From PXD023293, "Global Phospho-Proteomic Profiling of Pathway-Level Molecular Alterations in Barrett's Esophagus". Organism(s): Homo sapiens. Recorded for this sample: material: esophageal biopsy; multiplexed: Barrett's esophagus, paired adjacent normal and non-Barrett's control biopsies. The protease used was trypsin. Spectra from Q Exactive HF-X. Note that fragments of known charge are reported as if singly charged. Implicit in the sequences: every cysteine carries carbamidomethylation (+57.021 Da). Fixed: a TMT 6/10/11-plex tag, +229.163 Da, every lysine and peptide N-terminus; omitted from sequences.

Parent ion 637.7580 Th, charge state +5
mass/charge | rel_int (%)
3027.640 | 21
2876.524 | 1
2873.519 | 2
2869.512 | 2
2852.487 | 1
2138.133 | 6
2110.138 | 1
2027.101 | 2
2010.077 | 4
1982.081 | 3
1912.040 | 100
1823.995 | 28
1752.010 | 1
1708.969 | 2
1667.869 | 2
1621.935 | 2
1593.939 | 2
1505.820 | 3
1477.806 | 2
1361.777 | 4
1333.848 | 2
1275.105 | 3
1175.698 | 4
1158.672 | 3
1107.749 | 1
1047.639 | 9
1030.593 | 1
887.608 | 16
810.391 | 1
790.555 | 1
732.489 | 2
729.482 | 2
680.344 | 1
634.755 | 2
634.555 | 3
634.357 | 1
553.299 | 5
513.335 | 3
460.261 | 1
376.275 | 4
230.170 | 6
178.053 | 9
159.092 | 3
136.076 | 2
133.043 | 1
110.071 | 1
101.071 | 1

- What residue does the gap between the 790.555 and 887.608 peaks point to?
  The residue matching the gap of 97.053 is proline (P), residue mass 97.053.

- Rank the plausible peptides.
  YKKPECQSDWQCPGKK (high, 99%)

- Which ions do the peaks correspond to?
  * 376.275 = y(1)
* 790.555 = y(3)
* 887.608 = y(4)
* 1047.639 = y(5)
* 1175.698 = y(6)
* 1361.777 = y(7)
* 1107.749 = b(3)
* 1333.848 = b(5)
* 1621.935 = b(7)
* 1708.969 = b(8)
* 1823.995 = b(9)
* 2010.077 = b(10)
* 2138.133 = b(11)
* 1158.672 = y(6)-NH3
* 1593.939 = a(7)
* 1982.081 = a(10)
* 2110.138 = a(11)
* 634.357 = precursor-NH3^5
* 101.071 = immonium Q
* 133.043 = immonium C(cam)
* 136.076 = immonium Y
* 159.092 = immonium W
* 230.170 = tag ion
* 634.555 = precursor-NH3^5 isotope
* 634.755 = precursor-NH3^5 2nd isotope

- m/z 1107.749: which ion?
  m/z 1107.749 is assigned as b(3), that is, the first 3 residues (YKK), charge 1+.

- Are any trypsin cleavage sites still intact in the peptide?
  missed=2; after K2 and K15.